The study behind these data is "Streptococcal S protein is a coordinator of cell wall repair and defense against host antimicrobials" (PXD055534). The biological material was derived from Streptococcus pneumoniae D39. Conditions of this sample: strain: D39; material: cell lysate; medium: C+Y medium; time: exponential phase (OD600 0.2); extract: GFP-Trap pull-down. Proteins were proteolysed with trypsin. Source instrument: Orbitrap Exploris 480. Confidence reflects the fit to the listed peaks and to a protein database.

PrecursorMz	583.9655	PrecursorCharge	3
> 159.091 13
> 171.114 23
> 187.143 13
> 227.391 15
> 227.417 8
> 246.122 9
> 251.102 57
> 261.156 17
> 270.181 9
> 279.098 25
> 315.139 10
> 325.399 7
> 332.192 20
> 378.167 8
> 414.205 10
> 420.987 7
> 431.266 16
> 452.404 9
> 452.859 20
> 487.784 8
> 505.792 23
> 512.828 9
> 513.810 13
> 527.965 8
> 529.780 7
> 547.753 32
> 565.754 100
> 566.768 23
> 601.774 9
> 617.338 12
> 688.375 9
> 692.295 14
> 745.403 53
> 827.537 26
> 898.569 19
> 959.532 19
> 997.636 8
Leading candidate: DYVGQEVTIGAWVANK [very strong]
Modified residues: none
Monoisotopic mass: 1748.8733 Da
Error: +0.8 ppm
Share of listed intensity explained: 38%
Bond coverage: 10 of 15
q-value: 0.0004
Protein: Asparagine--tRNA ligase (asnS, Q04JK7)
Organism: Streptococcus pneumoniae
Residues the ladder does not order: D1-Y2, G4-E6, T8-I9, N15-K16
Fragment matches: 159.09 = W immonium, 251.10 = a2, 261.16 = y2, 279.10 = b2, 332.19 = y3, 378.17 = b3, 431.27 = y4, 617.34 = y5, 688.38 = y6, 692.30 = b6, 745.40 = y7, 959.53 = y9